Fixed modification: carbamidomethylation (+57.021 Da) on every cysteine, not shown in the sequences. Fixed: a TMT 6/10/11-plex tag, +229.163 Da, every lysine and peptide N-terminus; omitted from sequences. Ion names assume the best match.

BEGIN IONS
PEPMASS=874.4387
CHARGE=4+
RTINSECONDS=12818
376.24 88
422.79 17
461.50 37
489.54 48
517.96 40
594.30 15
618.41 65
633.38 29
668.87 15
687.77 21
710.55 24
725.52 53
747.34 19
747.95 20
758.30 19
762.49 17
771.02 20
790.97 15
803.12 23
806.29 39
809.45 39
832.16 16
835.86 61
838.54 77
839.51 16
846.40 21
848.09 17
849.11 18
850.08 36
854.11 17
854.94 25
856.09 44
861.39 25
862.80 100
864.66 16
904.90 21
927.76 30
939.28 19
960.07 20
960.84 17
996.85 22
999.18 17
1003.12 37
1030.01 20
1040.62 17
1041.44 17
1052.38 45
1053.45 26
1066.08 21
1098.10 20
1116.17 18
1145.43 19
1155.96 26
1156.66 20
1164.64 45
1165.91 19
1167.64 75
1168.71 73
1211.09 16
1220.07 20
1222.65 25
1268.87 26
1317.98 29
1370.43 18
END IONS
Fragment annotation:
376.24  y1+ +K
489.54  y2+ +L
618.41  y3+ +E
747.34  y4+ +E
861.39  y5+ +N
1116.17  y17++
1164.64  y18++ +P
725.52  b5+
838.54  b6+ +I
1167.64  b9+ +TID
864.66  b14++
1317.98  b22++
1268.87  b22-H3PO4++
996.85  y15++ or b16++
850.08  parent-H3PO4++++
839.51  b6+ iso1
ID: ADLPVITIDPAS[+79.9663]PQS[+79.9663]PESVDLVNEELK [more likely than not, 75%]; ADLPVITIDPAS[+79.9663]PQSPES[+79.9663]VDLVNEELK [less likely, 15%]; ADLPVITIDPASPQS[+79.9663]PES[+79.9663]VDLVNEELK [less likely, 10%]
The site of the modification is ambiguous.
Species: Mus musculus

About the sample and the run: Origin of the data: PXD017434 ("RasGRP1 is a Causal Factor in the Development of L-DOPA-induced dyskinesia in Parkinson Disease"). Biological source: Mus musculus. Protease: trypsin. Recorded with CID fragmentation (instrument: Orbitrap Fusion). Fragment masses are of low resolution, good to about 0.5 m/z.